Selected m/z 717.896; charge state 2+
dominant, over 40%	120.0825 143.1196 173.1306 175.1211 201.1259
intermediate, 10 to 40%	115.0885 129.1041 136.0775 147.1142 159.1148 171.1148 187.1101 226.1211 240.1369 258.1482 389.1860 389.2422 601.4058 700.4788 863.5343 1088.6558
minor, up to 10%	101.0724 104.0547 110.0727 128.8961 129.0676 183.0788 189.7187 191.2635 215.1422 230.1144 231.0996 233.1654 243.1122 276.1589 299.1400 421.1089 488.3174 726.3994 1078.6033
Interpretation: no reliable match

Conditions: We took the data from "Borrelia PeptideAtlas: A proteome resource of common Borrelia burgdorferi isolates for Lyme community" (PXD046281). Source organism: Borreliella burgdorferi. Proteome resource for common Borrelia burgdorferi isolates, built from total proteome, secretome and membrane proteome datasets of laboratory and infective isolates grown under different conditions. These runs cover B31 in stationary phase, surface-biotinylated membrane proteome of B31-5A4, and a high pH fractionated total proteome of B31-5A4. Sample conditions: strain: B31; time: stationary phase; method: Q Exactive.